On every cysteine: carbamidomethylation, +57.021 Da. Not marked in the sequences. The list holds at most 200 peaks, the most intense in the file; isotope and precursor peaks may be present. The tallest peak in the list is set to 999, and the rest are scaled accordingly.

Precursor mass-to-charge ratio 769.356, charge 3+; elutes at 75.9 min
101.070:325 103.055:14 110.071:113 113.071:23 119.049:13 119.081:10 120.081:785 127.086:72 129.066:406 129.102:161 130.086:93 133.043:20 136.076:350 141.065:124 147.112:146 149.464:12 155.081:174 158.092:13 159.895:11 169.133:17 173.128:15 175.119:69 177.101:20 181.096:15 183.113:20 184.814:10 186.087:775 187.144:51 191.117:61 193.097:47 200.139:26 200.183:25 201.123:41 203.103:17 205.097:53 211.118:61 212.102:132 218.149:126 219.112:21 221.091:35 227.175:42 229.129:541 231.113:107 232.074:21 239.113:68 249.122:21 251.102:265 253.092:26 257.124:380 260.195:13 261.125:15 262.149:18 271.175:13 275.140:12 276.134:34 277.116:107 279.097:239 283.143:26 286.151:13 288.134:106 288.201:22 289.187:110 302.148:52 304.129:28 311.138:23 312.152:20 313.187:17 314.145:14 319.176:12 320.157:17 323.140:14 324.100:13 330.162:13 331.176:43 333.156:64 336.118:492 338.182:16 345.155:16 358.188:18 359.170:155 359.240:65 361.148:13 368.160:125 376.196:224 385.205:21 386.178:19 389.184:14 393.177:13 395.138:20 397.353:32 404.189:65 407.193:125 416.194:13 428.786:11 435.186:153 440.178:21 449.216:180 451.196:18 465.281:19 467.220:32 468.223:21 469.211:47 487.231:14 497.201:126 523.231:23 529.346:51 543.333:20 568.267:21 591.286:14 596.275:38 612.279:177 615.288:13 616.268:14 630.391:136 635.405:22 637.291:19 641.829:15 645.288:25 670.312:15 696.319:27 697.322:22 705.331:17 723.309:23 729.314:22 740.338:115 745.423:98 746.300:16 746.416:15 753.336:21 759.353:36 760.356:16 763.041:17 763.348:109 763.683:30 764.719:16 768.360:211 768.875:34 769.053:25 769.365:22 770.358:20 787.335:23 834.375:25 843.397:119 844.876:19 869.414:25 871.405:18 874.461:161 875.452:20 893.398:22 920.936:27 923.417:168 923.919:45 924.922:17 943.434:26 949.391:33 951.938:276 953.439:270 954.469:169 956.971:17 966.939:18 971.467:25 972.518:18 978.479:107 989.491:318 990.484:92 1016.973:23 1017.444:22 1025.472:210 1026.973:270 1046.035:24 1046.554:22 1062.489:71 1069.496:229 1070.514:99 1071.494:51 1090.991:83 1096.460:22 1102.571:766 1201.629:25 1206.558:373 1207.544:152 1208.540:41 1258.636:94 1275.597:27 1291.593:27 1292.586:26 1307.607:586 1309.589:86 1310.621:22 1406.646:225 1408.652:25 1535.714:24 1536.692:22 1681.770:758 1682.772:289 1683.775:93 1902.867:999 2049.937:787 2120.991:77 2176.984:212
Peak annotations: 101.070: a2, 110.071: immonium H, 120.081: immonium F, 129.066: b2, 129.102: y1-H2O, 130.086: y1-NH3, 133.043: immonium C(cam), 136.076: immonium Y, 147.112: y1, 158.092: a3, 177.101: internal FG-CO, 186.087: b3, 191.117: internal AF-CO, 193.097: internal GY-CO, 200.139: y2-H2O, 201.123: y2-NH3, 205.097: internal FG, 218.149: y2, 219.112: internal AF, 221.091: internal GY, 229.129: a4, 232.074: internal CA, 239.113: b4-H2O, 249.122: internal FE-CO, 253.092: internal HD, 257.124: b4, 271.175: y3-H2O, 276.134: internal GAF, 277.116: internal FE, 283.143: internal YF-CO, 289.187: y3, 311.138: internal YF, 324.100: internal YC, 333.156: internal GAFG, 338.182: internal VTH, 368.160: internal FGY, 376.196: a5, 386.178: b5-H2O, 393.177: internal TQY, 395.138: internal YCA, 404.189: b5, 440.178: internal YFE, 449.216: y4, 497.201: internal GYFE, 612.279: y5, 723.309: y6-NH3, 740.338: y6, 753.336: b8-H2O, 759.353: y13-H2O++, 763.348: p-H2O+++, 763.683: p-H2O+++ M+1, 923.417: y15++, 923.919: y15++ M+1, 951.938: y16++, 954.469: y8, 1025.472: y17++, 1069.496: y9, 1206.558: y10, 1307.607: y11, 1535.714: y13, 1902.867: y16, 2049.937: y17
Best hit: GAGAFGYFEVTHDITQYCAAK
Confidence: 99%
Close rivals: none close
Modified residues: only the fixed ones
Intensity explained: 52%
Protein: Catalase (Cat, P17336)
Protein's organism: Drosophila melanogaster
Precursor neutral mass: 2305.046 Da

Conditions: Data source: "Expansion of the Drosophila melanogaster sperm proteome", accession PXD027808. Organism of origin: Drosophila melanogaster. Experimental condition: strain: w1118; material: sperm from seminal vesicles; time: 7 days old; medium: cornmeal medium. Proteolytic enzyme: trypsin. Instrument = Q Exactive.